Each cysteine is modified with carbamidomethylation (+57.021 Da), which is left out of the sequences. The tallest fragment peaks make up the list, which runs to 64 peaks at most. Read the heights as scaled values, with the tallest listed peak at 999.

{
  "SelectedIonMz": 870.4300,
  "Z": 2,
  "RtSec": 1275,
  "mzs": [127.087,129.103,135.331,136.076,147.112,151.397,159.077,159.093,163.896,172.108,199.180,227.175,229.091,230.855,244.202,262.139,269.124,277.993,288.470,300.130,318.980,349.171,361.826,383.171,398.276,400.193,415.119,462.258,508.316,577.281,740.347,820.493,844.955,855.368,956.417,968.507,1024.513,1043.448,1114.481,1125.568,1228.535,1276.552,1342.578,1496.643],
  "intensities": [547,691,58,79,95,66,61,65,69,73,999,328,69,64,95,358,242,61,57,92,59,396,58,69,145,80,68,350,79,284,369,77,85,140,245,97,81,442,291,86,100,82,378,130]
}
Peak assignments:
ion	m/z
y1 +K	147.112
y2 +D	262.139
y3 +S	349.171
y4 +L	462.258
y5 +D	577.281
y6 +Y	740.347
y7 +D	855.368
y8 +T	956.417
y9 +S	1043.448
y10 +A	1114.481
y11 +N	1228.535
y12 +N	1342.578
b2 +LI	227.175
b3 +K[Carbamyl]	398.276
y1-H2O	129.103
y13-NH3	1496.643
a2	199.180
internal AS	159.077
internal NN	229.091
internal NNA	300.130
internal K[Carbamyl]NN	400.193
imm Y	136.076
Possible peptides:
1. LIK[Carbamyl]NNASTDYDLSDK | more likely than not
2. [Carbamyl]-LIKNNASTDYDLSDK | less likely
The fragments leave the site open.
Protein: Large ribosomal subunit protein uL3 (RPL3, P39023)

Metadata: This sample is of Homo sapiens origin. Sample details: material: lung tissue; clinical group: lung squamous cell carcinoma tumor; method: label-free LC-MS/MS, Q Exactive, basic reversed-phase fractionation; fraction: bRPLC fraction 07. The proteins underwent trypsin digestion. For these spectra the fragmentation method was HCD.